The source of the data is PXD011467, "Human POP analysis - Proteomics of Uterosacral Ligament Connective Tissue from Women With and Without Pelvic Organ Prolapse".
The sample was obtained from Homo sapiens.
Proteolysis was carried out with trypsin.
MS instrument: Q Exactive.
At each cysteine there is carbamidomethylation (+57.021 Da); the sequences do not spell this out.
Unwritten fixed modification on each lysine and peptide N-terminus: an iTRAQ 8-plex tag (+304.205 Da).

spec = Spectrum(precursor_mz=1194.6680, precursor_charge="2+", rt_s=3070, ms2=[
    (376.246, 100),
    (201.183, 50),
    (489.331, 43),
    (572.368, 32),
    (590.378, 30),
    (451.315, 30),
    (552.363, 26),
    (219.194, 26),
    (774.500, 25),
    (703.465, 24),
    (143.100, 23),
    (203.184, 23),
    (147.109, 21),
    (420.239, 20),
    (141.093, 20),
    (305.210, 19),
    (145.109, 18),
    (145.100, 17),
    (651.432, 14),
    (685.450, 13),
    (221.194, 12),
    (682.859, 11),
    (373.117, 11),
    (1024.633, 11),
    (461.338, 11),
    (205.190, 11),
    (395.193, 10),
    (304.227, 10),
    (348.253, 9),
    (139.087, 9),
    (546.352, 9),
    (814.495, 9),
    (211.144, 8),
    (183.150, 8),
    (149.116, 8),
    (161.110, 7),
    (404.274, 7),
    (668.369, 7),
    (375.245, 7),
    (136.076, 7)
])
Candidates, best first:
1) AITIASQTNCPLYVTK, probability 0.99
Modifications: only the fixed ones
Intensity explained: 55%
Bonds covered: 10 of 15
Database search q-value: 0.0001
Protein: Dihydropyrimidinase-related protein 3 (DPYSL3, Q14195)
Location: 239-254
Observed mass: 2387.321 Da
Annotation:
mz,ion
136.076,imm Y
183.150,internal PL-CO
211.144,internal PL
305.210,intact tag
348.253,a(1)
376.246,b(1)
451.315,y(1)
461.338,a(2)
489.331,b(2)
552.363,y(2)
572.368,b(3)-H2O
590.378,b(3)
651.432,y(3)
685.450,b(4)-H2O
703.465,b(4)
774.500,b(5)
814.495,y(4)
1024.633,y(6)